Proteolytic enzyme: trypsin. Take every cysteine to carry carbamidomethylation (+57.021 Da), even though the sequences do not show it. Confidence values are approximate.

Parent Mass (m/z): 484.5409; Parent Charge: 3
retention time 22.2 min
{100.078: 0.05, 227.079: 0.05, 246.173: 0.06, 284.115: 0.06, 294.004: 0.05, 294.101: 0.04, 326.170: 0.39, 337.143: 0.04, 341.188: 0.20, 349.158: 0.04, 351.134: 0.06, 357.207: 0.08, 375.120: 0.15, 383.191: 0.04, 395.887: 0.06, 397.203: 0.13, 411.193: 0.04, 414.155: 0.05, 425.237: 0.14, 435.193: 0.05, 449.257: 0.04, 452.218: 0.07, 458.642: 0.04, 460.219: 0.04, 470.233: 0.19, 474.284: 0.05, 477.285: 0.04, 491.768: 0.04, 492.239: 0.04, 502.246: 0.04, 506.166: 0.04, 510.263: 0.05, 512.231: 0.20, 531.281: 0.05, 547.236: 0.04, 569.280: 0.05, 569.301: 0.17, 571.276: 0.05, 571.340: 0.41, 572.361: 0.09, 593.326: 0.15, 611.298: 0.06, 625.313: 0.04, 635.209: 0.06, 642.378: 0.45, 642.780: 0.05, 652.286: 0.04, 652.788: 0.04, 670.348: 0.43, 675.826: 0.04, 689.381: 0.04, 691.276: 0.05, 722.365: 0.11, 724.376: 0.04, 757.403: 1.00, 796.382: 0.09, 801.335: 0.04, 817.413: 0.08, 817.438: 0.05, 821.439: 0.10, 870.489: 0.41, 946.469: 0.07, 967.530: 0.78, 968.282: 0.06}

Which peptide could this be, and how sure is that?
MQDMEFTVEHGK (99%)

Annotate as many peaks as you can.
y3 (341.188); y4-H2O (452.218); y4 (470.233); b4 (506.166); y5 (569.301); b5 (635.209); y11-NH3++ (652.286); y11-NH3++ iso1 (652.788); y6 (670.348); y7 (817.413); y8 (946.469)

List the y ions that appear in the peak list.
y3, y4, y5, y6, y7 and y8.

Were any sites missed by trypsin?
No.

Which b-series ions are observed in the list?
b4 and b5.